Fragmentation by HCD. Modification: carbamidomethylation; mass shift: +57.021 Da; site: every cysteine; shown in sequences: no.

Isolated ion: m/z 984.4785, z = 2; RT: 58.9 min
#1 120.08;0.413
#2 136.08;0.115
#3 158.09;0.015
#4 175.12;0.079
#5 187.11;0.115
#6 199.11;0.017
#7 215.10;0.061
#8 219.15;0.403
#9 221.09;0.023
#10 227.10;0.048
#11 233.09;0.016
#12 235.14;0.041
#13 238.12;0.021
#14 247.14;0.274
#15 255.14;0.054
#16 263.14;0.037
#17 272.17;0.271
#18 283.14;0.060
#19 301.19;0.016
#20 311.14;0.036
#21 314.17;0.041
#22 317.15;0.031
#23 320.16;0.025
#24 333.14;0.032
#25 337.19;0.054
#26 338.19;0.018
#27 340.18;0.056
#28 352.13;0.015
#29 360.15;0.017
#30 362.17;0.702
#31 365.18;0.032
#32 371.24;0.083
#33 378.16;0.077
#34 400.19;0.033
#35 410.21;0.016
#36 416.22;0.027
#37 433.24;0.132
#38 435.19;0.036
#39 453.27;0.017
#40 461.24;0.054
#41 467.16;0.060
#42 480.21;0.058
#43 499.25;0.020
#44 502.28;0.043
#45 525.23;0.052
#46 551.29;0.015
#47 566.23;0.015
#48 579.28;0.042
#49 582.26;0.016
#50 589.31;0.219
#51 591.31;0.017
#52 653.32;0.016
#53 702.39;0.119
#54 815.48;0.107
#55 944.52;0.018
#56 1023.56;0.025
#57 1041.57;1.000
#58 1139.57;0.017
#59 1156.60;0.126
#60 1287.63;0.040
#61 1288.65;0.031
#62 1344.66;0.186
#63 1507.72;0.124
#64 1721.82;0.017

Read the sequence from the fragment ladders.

The neutral mass of the precursor (m/z 984.4785, 2+) is 1966.942 Da.

Starting from water plus a proton (19.018), the y series reads from the C-terminus:
y1 175.12: +156.10 = R
y2 272.17: +97.05 = P
y3 371.24: +99.07 = V
y4 502.28: +131.04 = M
y5 589.31: +87.03 = S
y6 702.39: +113.08 = L/I
y7 815.48: +113.09 = L/I
y8 944.52: +129.04 = E
y9 1041.57: +97.05 = P
y10 1156.60: +115.03 = D
y11 1287.63: +131.03 = M
y12 1344.66: +57.03 = G
y13 1507.72: +163.06 = Y
y15 1721.82: +214.10 = a gap that may be D + V (this step gives no order)
Whole peptide (MH+) minus the last y ion: 246.13 = a gap that may be F + V (this step gives no order)

For the b series, read from the N-terminus and start from a proton (1.007):
b2 247.14: +246.13 = a gap that may be F + V (this step gives no order)
b3 362.17: +115.03 = D
b4 461.24: +99.07 = V

That gives <gap 246.13>DVYGMDPELLSMVPR; these steps do not settle the rest. Any L could be I.

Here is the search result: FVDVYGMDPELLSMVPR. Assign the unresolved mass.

- FV: calculated 246.137, observed 246.13
Total: 1966.953 Da calculated, 1966.942 Da from the precursor.

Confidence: 99%
Explained peaks: 175.12: y1, 272.17: y2, 371.24: y3, 502.28: y4, 589.31: y5, 702.39: y6, 815.48: y7, 944.52: y8, 1041.57: y9, 1156.60: y10, 1287.63: y11, 1344.66: y12, 1507.72: y13, 1721.82: y15, 247.14: b2, 362.17: b3, 461.24: b4, 158.09: y1-NH3, 255.14: y2-NH3, 1023.56: y9-H2O, 1139.57: y10-NH3, 219.15: a2, 433.24: a4, 187.11: internal-VD-CO, 199.11: internal-PE-CO, 215.10: internal-VD, 221.09: internal-YG, 227.10: internal-PE, 235.14: internal-VY-CO, 263.14: internal-VY, 314.17: internal-VDV, 320.16: internal-VYG, 340.18: internal-PEL, 352.13: internal-YGM, 378.16: internal-DVY, 435.19: internal-DVYG, 453.27: internal-PELL, 467.16: internal-YGMD, 120.08: imm(F), 136.08: imm(Y)